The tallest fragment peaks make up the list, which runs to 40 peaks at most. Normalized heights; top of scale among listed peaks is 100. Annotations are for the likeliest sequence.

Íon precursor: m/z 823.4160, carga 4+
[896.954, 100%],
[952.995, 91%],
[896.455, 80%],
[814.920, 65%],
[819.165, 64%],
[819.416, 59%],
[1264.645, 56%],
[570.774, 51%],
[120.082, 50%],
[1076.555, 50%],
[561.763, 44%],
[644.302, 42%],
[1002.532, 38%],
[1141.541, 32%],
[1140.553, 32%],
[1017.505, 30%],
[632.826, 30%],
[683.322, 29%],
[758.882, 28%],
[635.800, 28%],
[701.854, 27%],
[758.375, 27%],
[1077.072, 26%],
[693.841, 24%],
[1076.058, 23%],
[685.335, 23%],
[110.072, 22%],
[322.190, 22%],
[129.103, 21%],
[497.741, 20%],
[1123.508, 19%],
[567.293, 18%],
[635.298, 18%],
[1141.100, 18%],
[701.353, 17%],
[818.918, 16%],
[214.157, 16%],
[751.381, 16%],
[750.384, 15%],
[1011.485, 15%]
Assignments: 322.190 -> y2 +FR, 683.322 -> y5 +TME, 1264.645 -> y11, 632.826 -> y11 2+, 701.353 -> y12 2+ +H, 758.375 -> y13 2+ +N, 814.920 -> y14 2+ +L, 896.455 -> y15 2+ +Y, 952.995 -> y16 2+ +L, 1002.532 -> y17 2+ +V, 1076.058 -> y18 2+ +F, 1011.485 -> b9, 570.774 -> b10 2+ +E, 644.302 -> b11 2+ +F, 693.841 -> b12 2+ +V, 750.384 -> b13 2+ +L, 567.293 -> b5-NH3, 751.381 -> b7-NH3, 497.741 -> b9-NH3 2+, 1123.508 -> b10-NH3, 561.763 -> b10-H2O 2+, 635.298 -> b11-H2O 2+, 635.800 -> b11-NH3 2+, 685.335 -> b12-NH3 2+, 214.157 -> a2, 818.918 -> prec-H2O 4+, 819.165 -> prec-NH3 4+, 110.072 -> Imm-H, 120.082 -> Imm-F, 701.854 -> y12 2+ iso1, 758.882 -> y13 2+ iso1, 819.416 -> prec-NH3 4+ iso1, 896.954 -> y15 2+ iso1, 1076.555 -> y18 2+ iso1
Candidate: QLGREPSNEEFVLYLNHPGDALKTMEFR, probability 0.90
PTMs: none; Molecular formula: C146H224N40O45S; Monoisotopic mass: 3289.6190 Da; From protein: Pyruvate carboxylase (C3Y92_12890, A0A4P6HN69); Neutral mass: 3289.635 Da

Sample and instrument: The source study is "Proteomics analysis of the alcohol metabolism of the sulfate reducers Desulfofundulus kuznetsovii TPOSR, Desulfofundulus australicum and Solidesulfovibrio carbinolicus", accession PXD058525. Recorded for this sample: material: cells; genotype: wild type; treatment: electron donor: ethanol; dose: 20 mM; medium: sulfate basal medium with cobalt and vitamin B12; time: mid-exponential phase. Protease used: trypsin. Spectra were acquired by HCD fragmentation; the instrument was Orbitrap Exploris 480.